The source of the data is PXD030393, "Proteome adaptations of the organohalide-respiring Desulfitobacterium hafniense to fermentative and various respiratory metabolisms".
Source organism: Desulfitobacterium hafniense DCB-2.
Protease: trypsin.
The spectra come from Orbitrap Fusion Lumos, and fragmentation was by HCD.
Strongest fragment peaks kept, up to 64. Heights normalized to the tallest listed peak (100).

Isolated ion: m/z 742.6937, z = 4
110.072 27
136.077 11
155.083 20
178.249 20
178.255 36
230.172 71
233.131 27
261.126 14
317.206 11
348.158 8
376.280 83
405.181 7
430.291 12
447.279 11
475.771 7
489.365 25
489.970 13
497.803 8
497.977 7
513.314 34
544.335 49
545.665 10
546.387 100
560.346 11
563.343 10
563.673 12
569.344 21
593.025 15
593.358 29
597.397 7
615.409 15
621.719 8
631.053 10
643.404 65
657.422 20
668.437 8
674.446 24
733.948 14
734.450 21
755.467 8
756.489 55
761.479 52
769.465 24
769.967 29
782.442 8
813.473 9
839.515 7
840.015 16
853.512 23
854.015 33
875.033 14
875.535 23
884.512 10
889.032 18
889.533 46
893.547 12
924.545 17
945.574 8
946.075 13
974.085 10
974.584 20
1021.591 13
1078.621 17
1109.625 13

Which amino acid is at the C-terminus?
Lysine [K].

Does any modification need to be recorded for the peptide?
Yes, the following: a TMT 6/10/11-plex tag on the N-terminus, a TMT 6/10/11-plex tag on K9 and a TMT 6/10/11-plex tag on K22.

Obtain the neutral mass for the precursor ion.
Take the m/z, subtract 1.00728, multiply what remains by 4, and you get 2966.746 Da.

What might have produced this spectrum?
[+229.1629]-SINVLHTDK[+229.1629]APAAIGPYSQGIK[+229.1629], 0.99

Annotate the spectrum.
546.387 = y3, 376.280 = y1, 230.172 = tag ion, 643.404 = b4, 756.489 = b5, 761.479 = y5, 544.335 = b3, 513.314 = b10 3+, 854.015 = b12 2+ isotope, 593.358 = b13 3+ isotope, 769.967 = b10 2+ isotope, 233.131 = PY-CO internal, 110.072 = imm H, 489.365 = y2, 674.446 = y4, 769.465 = b10 2+, 875.535 = b6-H2O, 853.512 = b12 2+, 569.344 = b12 3+, 734.450 = b9 2+ isotope, 974.584 = b15 2+ isotope, 657.422 = y4-NH3, 155.083 = GP internal, 889.032 = b13 2+, 1078.621 = y8, 924.545 = y6, 593.025 = b13 3+, 615.409 = a4, 733.948 = b9 2+, 261.126 = PY internal, 946.075 = b14 2+ isotope, 1109.625 = b8, 1021.591 = y7, 430.291 = b2, 893.547 = b6, 136.077 = imm Y, 447.279 = b6 2+, 317.206 = b1, 974.085 = b15 2+, 545.665 = b11 3+, 945.574 = b14 2+, 348.158 = PYS internal, 497.803 = b7 2+, 405.181 = GPYS internal, 597.397 = K[+229.1629]APA internal

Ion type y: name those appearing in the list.
y1, y2, y3, y4, y5, y6, y7 and y8.

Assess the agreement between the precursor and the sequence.
Calc. m/z 742.6863, error +9.9 ppm.

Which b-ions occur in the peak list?
b1, b2, b3, b4, b5, b6, b7, b8, b9, b10, b11, b12, b13, b14 and b15.